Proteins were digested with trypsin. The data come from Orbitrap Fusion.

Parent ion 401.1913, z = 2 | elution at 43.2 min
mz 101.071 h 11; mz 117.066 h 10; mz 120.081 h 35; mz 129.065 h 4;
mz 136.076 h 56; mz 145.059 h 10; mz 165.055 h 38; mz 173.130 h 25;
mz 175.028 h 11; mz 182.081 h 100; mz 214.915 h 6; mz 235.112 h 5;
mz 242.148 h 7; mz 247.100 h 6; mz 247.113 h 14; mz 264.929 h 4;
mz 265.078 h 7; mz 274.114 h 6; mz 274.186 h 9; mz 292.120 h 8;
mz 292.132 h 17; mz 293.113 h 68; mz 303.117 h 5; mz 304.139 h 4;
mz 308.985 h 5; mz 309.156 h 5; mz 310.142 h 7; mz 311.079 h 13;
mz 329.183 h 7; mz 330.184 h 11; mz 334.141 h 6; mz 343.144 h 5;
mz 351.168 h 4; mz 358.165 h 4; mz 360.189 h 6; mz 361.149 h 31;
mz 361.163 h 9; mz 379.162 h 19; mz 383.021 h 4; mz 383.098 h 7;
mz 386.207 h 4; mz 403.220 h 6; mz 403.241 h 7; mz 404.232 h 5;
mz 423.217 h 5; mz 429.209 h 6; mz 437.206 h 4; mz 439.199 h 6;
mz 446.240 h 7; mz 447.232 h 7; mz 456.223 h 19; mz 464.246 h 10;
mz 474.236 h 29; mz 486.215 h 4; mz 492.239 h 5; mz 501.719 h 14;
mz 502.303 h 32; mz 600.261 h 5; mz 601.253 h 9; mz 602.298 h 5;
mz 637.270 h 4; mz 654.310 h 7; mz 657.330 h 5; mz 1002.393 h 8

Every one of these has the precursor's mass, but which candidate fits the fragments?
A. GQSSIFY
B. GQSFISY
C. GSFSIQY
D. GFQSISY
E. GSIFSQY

Answer: C

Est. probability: 95%
Peak annotations:
- Imm-Q, 101.071
- a2, 117.066
- Imm-F, 120.081
- Imm-Y, 136.076
- b2, 145.059
- y1, 182.081
- int(IQ), 242.148
- b3-H2O, 274.114
- b3, 292.132
- y2-NH3, 293.113
- y2, 310.142
- int(SIQ), 329.183
- a4, 351.168
- b4-H2O, 361.149
- b4, 379.162
- y3, 423.217
- b5-H2O, 474.236
- b5, 492.239
- b6-H2O, 602.298
- y5, 657.330